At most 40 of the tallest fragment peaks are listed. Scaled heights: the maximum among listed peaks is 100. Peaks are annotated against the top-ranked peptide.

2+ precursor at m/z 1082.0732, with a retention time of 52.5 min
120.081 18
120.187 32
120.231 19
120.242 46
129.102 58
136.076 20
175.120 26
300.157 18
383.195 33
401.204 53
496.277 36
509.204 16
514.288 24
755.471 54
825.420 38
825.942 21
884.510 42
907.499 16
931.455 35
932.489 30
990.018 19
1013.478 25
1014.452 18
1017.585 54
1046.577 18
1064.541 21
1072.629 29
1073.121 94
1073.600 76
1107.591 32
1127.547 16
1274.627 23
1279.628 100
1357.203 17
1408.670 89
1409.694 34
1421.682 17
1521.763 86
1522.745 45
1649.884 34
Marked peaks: 136.076: Y immonium, 175.120: y1, 300.157: b3, 383.195: b4-H2O, 401.204: b4, 496.277: b5-H2O, 514.288: b5, 755.471: b7, 825.420: y15^2+, 884.510: b8, 907.499: y8, 932.489: y17^2+, 990.018: y18^2+, 1107.591: y10, 1279.628: y12, 1408.670: y13, 1521.763: y14
Best hit: AIDTLKLEGDEATGAQIVYR
Match probability: 99%
Could also be: n/a
PTMs: none | Formula: C94H155N25O33 | Mass error: +4.6 ppm | Share of listed intensity explained: 48% | Bonds covered: 10 of 19 | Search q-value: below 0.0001 | From protein: Chaperonin GroEL (groEL, B2UKV8) | Residues: 424-443 | Precursor neutral mass: 2162.132 Da | Order not shown by the fragments: A1-I2, G9-D10, E11-A12, T13-Y19

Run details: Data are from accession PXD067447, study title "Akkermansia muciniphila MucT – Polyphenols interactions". Sample origin: Akkermansia muciniphila ATCC BAA-835. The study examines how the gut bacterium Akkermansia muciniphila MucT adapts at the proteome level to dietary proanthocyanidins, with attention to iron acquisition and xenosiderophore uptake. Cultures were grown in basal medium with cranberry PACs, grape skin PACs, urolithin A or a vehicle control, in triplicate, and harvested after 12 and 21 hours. Recorded for this sample: strain: MucT (ATCC BAA-835); material: cells; medium: basal medium; treatment: vehicle control; time: 21 h. Proteins were digested with trypsin. The measurements used Orbitrap Exploris 480 as the mass spectrometer and HCD for fragmentation.